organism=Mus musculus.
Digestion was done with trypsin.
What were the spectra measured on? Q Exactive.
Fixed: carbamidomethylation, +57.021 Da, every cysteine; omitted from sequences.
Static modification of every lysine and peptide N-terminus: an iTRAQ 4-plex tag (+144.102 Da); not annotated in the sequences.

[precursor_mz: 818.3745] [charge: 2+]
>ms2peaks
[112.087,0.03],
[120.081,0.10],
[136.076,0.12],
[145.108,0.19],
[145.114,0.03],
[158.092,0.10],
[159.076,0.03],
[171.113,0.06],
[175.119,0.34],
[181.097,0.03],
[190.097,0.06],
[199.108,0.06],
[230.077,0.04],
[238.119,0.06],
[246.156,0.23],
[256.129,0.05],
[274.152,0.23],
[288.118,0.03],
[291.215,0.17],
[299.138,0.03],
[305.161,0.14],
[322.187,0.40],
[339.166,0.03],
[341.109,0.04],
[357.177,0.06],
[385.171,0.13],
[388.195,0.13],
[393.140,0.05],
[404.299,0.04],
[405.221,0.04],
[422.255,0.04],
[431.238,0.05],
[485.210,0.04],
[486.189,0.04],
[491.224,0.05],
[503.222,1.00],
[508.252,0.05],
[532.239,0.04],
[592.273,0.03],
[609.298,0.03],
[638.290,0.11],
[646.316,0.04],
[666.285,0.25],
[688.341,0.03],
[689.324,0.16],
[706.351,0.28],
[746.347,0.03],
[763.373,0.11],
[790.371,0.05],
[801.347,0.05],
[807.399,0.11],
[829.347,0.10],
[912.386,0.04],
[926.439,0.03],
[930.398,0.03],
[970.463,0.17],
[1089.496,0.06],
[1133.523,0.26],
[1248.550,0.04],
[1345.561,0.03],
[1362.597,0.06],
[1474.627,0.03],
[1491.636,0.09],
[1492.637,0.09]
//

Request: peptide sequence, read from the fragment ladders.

The 2+ precursor at m/z 818.3745 corresponds to a neutral mass of 1634.734 Da.

y ions: C-terminus first, starting mass water plus a proton (19.018):
y1 175.119: +156.101 = R
y2 322.187: +147.068 = F
y ion 508.252: +186.065 = a gap (could be W, or A + D, or E + G, in either order)
y ion 609.298: +101.046 = T
y ion 706.351: +97.053 = P
y ion 807.399: +101.048 = T
y ion 970.463: +163.064 = Y
y ion 1133.523: +163.060 = Y
y ion 1248.550: +115.027 = D
y ion 1362.597: +114.047 = N
Subtract the last y ion from the whole peptide (MH+): 273.14 = E with the terminal +144.10

The b series is read from the N-terminus and starts from a proton (1.007):
b1 274.152: +273.145 = E with the terminal +144.10
b2 388.195: +114.043 = N
b3 503.222: +115.027 = D
b4 666.285: +163.063 = Y
b5 829.347: +163.062 = Y
b6 930.398: +101.051 = T

These singly charged ions give only part of the sequence: ENDYYTPT(186.065 Da)FR.

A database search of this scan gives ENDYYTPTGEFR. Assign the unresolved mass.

- GE: calculated 186.064, observed 186.065
Total: 1634.733 Da calculated, 1634.734 Da from the precursor.

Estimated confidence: 0.99
Peak assignments: 175.119 (y1) | 322.187 (y2) | 508.252 (y4) | 609.298 (y5) | 706.351 (y6) | 807.399 (y7) | 970.463 (y8) | 1133.523 (y9) | 1248.550 (y10) | 1362.597 (y11) | 274.152 (b1) | 388.195 (b2) | 503.222 (b3) | 666.285 (b4) | 829.347 (b5) | 930.398 (b6) | 158.092 (y1-17) | 305.161 (y2-17) | 491.224 (y4-17) | 592.273 (y5-17) | 688.341 (y6-18) | 689.324 (y6-17) | 790.371 (y7-17) | 1345.561 (y11-17) | 485.210 (b3-18) | 912.386 (b6-18) | 246.156 (a1) | 638.290 (a4) | 159.076 (internal-TG) | 171.113 (internal-TP-28) | 181.097 (internal-TP-18) | 199.108 (internal-TP) | 230.077 (internal-ND) | 238.119 (internal-PTG-18) | 256.129 (internal-PTG) | 288.118 (internal-TGE) | 357.177 (internal-TPTG) | 385.171 (internal-PTGE) | 393.140 (internal-NDY) | 532.239 (internal-PTGEF) | 112.087 (immonium R-17) | 120.081 (immonium F) | 136.076 (immonium Y) | 145.108 (intact tag)